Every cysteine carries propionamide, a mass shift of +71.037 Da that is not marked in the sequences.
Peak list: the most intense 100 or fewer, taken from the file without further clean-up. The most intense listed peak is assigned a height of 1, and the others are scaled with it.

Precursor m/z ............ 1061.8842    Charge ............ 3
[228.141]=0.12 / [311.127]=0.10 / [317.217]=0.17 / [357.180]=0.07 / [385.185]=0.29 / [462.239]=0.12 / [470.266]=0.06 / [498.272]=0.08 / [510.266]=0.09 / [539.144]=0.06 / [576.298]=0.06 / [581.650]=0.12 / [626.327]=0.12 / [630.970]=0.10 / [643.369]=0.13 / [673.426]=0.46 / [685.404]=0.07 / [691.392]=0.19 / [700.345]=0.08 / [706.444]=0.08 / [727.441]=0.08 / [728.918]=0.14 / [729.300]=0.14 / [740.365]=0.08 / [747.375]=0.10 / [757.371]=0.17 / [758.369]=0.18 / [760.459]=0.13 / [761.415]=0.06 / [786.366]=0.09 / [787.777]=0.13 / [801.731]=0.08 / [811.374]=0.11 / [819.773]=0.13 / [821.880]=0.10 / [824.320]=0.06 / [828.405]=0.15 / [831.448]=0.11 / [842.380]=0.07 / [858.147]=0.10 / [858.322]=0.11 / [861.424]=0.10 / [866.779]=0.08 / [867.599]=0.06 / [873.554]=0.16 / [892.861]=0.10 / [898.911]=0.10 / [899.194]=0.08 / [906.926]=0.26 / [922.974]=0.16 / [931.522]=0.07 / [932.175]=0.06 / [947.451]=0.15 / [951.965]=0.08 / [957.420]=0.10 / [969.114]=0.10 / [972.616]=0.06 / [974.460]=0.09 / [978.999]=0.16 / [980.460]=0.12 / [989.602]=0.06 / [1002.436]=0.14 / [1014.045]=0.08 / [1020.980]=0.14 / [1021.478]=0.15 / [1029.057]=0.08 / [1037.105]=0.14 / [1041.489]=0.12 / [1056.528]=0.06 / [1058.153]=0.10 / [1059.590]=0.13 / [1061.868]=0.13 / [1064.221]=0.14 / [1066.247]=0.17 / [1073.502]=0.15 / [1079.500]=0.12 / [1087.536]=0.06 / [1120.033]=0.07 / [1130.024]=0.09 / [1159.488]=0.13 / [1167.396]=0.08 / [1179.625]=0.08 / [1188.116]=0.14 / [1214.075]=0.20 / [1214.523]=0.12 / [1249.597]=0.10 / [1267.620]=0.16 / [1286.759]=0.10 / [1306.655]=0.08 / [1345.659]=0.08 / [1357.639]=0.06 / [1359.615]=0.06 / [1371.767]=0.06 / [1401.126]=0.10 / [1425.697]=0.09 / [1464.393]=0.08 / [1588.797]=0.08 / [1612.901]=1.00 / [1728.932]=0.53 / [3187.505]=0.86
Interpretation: ANQAIQMACQNLVDPGSSPSQVLSAATIVAK
Match confidence: 0.90
Competing matches: none in contention
Mods: only the fixed ones
Formula: C134H227N39O46S2
Calculated monoisotopic mass: 3182.6064 Da
Error: +7.7 ppm
Organism: Homo sapiens
Residues whose order the peaks leave open: A1-A4, Q10-L12, V13-D14, P15-S17, S18-Q21, A25-I28, V29-K31
Ion assignments: y3 (317.217), b4 (385.185), b5 (498.272), b6 (626.327), y7 (673.426), b7 (757.371), y8 (760.459), b8-NH3 (811.374), b8 (828.405), y9 (873.554), y10 (972.616), a9 (974.460), b9 (1002.436), b12 (1357.639), y14 (1371.767), y17 (1612.901)

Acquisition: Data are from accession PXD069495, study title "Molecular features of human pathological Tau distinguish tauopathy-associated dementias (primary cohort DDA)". The analysed material came from Homo sapiens. Proteolytic enzyme: trypsin. The mass spectrometer used for acquisition was timsTOF Pro.